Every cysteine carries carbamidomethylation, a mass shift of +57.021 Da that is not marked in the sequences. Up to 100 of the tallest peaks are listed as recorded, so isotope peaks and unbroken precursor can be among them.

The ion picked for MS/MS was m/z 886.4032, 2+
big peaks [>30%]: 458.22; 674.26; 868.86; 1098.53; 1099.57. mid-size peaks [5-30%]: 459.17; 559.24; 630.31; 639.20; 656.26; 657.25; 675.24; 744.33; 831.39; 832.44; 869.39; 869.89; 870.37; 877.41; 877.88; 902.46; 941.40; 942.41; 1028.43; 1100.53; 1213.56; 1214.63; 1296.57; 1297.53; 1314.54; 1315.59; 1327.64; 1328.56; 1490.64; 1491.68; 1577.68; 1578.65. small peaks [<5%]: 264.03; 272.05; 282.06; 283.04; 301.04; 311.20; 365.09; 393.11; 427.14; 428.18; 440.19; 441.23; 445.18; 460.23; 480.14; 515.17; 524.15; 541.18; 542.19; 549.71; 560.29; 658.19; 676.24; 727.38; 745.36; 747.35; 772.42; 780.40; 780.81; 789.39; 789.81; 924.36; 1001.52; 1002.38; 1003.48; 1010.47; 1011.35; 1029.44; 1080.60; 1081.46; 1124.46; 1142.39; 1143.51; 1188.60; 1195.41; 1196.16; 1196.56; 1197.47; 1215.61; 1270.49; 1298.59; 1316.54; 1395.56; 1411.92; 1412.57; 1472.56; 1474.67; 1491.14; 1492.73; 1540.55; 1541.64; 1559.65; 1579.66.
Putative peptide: GHSYNDPVASNATPEGR, probability 99%
Modifications: none
Chemical formula: C73H110N24O28
Precursor error: -0.2 ppm
Intensity explained: 74%
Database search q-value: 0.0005
Order not fixed by the main ion series: G1-H2, P7-V8, A12-T13, P14-E15, G16-R17
Peak labels: b3-H2O = 264.03 | y4 = 458.22 | y4 iso1 = 459.17 | b5 or y5 = 559.24 | y6 = 630.31 | b6-H2O = 656.26 | b6 = 674.26 | b6 iso1 = 675.24 | y7 = 744.33 | y7 iso1 = 745.36 | y15²⁺ = 789.39 | y8 = 831.39 | y8 iso1 = 832.44 | b8 = 870.37 | parent-H2O²⁺ = 877.41 | y9 = 902.46 | b9-NH3 = 924.36 | b9 = 941.40 | b9 iso1 = 942.41 | b10 = 1028.43 | b10 iso1 = 1029.44 | y11-H2O = 1080.60 | y11-NH3 = 1081.46 | y11 = 1098.53 | y11 iso1 = 1099.57 | b11 = 1142.39 | b11 iso1 = 1143.51 | y12 = 1213.56 | y12 iso1 = 1214.63 | b13-H2O = 1296.57 | b13-NH3 = 1297.53 | b13-NH3 iso1 = 1298.59 | b13 = 1314.54 | b13 iso1 = 1315.59 | y13 = 1327.64 | y14 = 1490.64 | b15 = 1540.55 | b15 iso1 = 1541.64 | y15 = 1577.68 | y15 iso1 = 1578.65

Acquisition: The sample was obtained from Acidithiobacillus caldus. Sample details: material: planktonic cells. Proteins were digested with trypsin. Data acquired on LTQ Orbitrap Elite. Fragment m/z values are accurate only to about 0.5.